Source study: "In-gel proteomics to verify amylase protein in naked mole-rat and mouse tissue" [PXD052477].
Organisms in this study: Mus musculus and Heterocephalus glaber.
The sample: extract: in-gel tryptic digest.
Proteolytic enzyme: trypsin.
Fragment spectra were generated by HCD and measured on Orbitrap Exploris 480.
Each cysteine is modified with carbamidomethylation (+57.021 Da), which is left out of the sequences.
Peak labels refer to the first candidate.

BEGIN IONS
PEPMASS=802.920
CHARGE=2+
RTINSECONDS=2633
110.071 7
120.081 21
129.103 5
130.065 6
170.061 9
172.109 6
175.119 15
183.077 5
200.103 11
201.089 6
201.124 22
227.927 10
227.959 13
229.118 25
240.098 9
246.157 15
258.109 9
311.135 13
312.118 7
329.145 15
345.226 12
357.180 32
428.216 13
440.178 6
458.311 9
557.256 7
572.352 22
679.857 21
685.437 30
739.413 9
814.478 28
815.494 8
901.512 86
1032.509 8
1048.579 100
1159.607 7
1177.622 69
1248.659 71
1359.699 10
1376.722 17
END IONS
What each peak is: y(1) (175.119); y(2) (246.157); y(3) (345.226); y(4) (458.311); y(5) (572.352); y(6) (685.437); y(7) (814.478); y(8) (901.512); y(9) (1048.579); y(10) (1177.622); y(11) (1248.659); y(12) (1376.722); b(2) (229.118); b(3) (357.180); b(4) (428.216); b(5) (557.256); y(10)-H2O (1159.607); y(12)-H2O^2+ (679.857); a(2) (201.124); internal QA-CO (172.109); internal AE-H2O (183.077); internal QA (200.103); internal AE (201.089); internal EQ-H2O (240.098); internal EQ (258.109); internal EQA-H2O (311.135); internal EQA (329.145); immonium F (120.081)
Call: VEQAEFSELNLVAR
Est. probability: 99%
Cleavages seen: 12 of 13
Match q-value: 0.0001
Measured neutral mass: 1603.825 Da
Residues the ladder does not order: V1-E2